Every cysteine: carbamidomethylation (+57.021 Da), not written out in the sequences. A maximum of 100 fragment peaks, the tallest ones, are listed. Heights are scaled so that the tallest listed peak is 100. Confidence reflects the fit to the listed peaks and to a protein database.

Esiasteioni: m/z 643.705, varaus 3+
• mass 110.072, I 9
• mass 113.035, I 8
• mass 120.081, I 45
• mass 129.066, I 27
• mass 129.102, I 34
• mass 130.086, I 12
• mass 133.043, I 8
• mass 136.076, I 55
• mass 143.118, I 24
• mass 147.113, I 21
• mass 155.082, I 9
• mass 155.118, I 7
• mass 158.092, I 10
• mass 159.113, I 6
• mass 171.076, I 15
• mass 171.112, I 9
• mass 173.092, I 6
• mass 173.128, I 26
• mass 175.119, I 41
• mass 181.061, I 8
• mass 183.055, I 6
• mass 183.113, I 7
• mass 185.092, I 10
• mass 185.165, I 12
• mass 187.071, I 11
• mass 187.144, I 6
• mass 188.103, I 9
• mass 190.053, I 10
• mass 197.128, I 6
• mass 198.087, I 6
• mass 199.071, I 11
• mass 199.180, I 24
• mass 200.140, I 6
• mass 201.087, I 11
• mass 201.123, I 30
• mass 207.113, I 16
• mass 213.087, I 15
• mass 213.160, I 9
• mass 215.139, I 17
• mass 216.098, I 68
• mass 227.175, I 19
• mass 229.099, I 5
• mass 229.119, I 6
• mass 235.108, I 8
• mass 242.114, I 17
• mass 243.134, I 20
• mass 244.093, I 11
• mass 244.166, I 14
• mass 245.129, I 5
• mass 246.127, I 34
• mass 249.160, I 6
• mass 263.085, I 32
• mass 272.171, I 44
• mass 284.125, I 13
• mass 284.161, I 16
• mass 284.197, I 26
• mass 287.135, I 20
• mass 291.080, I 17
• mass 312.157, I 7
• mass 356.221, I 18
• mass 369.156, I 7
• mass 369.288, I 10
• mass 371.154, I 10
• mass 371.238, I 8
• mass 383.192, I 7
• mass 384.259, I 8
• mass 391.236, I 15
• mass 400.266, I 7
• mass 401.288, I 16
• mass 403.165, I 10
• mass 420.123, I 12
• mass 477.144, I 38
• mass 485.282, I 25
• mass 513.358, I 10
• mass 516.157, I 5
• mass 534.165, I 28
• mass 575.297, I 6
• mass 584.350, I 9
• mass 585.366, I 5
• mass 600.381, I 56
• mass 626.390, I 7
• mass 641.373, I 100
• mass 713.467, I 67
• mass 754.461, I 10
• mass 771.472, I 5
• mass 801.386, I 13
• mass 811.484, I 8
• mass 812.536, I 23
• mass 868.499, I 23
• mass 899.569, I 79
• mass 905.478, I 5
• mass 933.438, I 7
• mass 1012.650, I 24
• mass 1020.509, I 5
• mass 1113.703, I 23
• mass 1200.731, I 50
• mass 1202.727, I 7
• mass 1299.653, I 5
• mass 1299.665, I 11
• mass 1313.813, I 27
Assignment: TNAETVLSTLSVLSIRPK
Posterior probability: 99%
Mods: none | Molecular formula: C84H149N23O28 | Calculated monoisotopic mass: 1928.0942 Da | Backbone bonds with an ion: 13 of 17 | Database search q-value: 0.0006 | Order not fixed by the main ion series: T1-N2, E4-V6, S14-I15
Fragment ions: y(1)-H2O = 129.102 | y(1)-NH3 = 130.086 | y(1) = 147.113 | a(2) = 188.103 | b(2)-H2O = 198.087 | b(2)-NH3 = 199.071 | b(2) = 216.098 | y(2) = 244.166 | b(3) = 287.135 | y(3) = 400.266 | y(5) = 600.381 | y(6) = 713.467 | y(7) = 812.536 | y(8) = 899.569 | y(9) = 1012.650 | y(10) = 1113.703 | y(11) = 1200.731 | y(12) = 1313.813

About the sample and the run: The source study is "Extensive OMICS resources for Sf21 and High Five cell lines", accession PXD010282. Organisms in this study: Spodoptera frugiperda and Trichoplusia ni. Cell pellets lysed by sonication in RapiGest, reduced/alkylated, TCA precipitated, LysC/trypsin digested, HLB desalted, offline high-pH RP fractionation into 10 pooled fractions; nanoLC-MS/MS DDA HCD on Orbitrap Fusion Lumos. The sample: strain: Sf21; material: cells; extract: tryptic peptides, high pH reversed-phase prefractionated; method: MaxQuant Andromeda peak list, HCD FTMS. The peptides result from digestion with trypsin. Fragment m/z values are singly charged equivalents where a charge could be assigned, and as recorded otherwise.